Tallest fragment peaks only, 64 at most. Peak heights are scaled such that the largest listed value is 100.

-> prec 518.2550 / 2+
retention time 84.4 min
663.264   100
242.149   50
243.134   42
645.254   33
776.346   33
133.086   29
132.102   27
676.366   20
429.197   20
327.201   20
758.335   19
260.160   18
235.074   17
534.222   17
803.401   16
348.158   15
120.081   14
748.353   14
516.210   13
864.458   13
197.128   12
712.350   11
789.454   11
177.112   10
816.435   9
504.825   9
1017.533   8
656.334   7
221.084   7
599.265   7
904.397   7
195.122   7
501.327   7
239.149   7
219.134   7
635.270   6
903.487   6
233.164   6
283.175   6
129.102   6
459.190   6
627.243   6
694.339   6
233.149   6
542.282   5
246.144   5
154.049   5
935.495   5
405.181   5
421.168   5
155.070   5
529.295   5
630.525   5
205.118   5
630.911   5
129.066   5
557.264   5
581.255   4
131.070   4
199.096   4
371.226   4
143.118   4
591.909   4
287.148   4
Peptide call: SM(ox)LGEEIQL
Chance of being right: 99%
Modified residues: oxidation on M2; Elemental formula: C43H74N10O17S; Calculated mass: 1034.4954 Da; Explained intensity: 56%; Bonds covered: 7 of 8; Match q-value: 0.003; Protein match: Protein GREB1 (GREB1, Q4ZG55); Protein's organism: Homo sapiens; Order not shown by the fragments: S1-M2
Peak annotations: 132.10 (y1); 235.07 (b2); 242.15 (y2-H2O); 243.13 (y2-NH3); 260.16 (y2); 348.16 (b3); 405.18 (b4); 429.20 (internal-LGEE); 516.21 (b5-H2O); 534.22 (b5); 599.27 (b6-CH4SO); 635.27 (a6); 645.25 (b6-H2O); 663.26 (b6); 712.35 (b7-CH4SO); 748.35 (a7); 758.34 (b7-H2O); 776.35 (b7)

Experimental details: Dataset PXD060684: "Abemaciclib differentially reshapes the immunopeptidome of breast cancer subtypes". The sample was sourced from Homo sapiens. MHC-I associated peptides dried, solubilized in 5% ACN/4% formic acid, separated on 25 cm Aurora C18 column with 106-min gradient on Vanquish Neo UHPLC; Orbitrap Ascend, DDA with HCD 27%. The workflow contained no protease digestion step. The instrument in this experiment was LTQ FT.